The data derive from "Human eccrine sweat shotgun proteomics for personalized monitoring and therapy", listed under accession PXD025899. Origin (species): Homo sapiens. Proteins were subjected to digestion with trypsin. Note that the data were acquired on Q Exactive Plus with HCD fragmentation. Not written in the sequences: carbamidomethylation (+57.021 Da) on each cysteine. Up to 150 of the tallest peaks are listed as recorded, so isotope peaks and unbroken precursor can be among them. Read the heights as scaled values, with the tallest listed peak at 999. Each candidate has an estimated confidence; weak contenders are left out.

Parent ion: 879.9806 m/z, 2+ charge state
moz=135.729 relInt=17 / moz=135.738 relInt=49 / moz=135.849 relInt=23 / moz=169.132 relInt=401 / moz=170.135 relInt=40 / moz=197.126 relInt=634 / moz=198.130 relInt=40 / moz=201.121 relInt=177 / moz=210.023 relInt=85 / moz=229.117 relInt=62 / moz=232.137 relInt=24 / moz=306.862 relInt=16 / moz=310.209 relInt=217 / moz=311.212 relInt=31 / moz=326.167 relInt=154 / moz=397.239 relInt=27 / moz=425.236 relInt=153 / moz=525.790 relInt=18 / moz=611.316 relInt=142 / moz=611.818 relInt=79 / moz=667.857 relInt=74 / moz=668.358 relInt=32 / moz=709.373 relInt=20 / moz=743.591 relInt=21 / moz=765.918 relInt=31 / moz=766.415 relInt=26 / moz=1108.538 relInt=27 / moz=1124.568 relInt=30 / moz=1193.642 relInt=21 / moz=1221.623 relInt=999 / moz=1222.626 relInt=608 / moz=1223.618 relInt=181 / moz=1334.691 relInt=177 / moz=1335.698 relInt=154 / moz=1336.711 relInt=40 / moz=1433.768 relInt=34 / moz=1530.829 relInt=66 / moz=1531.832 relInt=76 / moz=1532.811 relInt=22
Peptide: DIPVLPKWVGDLPN(-nh3)GR - outside chance, 35% or anything else - favoured, 65%
Precursor neutral mass: 1757.947 Da
Labelled peaks: 232.137 -> y2 | 1124.568 -> y10 | 1221.623 -> y11 | 611.316 -> y11^2+ | 1334.691 -> y12 | 667.857 -> y12^2+ | 1433.768 -> y13 | 1530.829 -> y14 | 765.918 -> y14^2+ | 229.117 -> b2 | 326.167 -> b3 | 425.236 -> b4 | 201.121 -> a2 | 397.239 -> a4 | 169.132 -> int PV-CO | 197.126 -> int PV | 310.209 -> int IPV | 170.135 -> int PV-CO iso1 | 198.130 -> int PV iso1 | 311.212 -> int IPV iso1 | 611.818 -> y11^2+ iso1 | 668.358 -> y12^2+ iso1 | 766.415 -> y14^2+ iso1 | 1222.626 -> y11 iso1 | 1335.698 -> y12 iso1 | 1336.711 -> y12 iso2 | 1531.832 -> y14 iso1